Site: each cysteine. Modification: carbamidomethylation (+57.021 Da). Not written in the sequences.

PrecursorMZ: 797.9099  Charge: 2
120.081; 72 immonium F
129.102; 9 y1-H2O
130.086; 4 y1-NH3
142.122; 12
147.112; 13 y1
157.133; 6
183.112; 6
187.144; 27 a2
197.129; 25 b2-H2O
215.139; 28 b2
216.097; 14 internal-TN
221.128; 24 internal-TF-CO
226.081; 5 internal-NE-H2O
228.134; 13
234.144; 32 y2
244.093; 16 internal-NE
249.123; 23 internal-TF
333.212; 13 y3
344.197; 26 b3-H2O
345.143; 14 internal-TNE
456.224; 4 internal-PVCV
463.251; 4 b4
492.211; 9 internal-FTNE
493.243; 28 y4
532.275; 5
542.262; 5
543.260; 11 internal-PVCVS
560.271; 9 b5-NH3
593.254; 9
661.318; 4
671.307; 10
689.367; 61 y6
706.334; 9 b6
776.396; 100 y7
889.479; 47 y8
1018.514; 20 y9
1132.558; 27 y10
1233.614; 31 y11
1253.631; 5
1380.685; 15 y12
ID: ITFTNEISPVCVSK (confidence 99%)
Calculated mass: 1593.8072 Da | Precursor error: -1.3 ppm | Intensity explained: 91% | Bond coverage: 11 of 13 | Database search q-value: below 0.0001 | Measured neutral mass: 1593.805 Da

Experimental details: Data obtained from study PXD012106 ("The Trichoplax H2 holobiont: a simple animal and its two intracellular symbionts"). Derived from Trichoplax sp. H2. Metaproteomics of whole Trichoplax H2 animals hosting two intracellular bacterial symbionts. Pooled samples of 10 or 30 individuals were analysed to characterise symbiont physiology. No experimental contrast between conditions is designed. Sample details: material: whole animals. The digest was prepared with trypsin. Instrument: Q Exactive (fragmentation by HCD).